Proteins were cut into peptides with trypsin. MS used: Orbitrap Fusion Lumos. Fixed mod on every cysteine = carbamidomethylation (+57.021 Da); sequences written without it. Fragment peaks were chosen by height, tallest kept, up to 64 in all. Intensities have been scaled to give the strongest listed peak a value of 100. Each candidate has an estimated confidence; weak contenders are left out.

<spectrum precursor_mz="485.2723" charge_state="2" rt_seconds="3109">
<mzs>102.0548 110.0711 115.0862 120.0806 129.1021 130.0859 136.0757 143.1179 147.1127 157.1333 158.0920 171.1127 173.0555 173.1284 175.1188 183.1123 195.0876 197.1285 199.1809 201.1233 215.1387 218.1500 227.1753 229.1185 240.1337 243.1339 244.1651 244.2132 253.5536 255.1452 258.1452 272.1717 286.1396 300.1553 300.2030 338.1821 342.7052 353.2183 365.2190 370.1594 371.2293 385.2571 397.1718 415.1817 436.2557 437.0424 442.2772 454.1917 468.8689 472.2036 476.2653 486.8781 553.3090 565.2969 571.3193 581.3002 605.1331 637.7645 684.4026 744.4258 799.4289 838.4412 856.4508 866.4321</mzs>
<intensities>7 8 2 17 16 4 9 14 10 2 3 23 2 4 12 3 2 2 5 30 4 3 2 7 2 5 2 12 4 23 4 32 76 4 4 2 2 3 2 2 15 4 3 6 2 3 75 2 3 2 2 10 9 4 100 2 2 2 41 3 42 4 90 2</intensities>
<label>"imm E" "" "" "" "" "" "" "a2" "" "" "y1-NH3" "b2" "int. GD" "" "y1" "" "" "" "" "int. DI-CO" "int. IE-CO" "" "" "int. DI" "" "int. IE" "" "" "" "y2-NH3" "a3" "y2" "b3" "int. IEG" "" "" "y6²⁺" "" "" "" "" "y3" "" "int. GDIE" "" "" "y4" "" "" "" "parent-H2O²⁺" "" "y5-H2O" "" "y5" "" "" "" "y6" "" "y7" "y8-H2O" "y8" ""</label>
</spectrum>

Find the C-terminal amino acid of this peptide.
Arginine, i.e. R.

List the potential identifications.
LGDIEGIPR 0.99

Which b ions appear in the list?
b2 and b3.

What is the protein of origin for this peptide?
Hydroxylamine reductase, putative (EHI_004600, A0A8U0WP49), residues 435 to 443.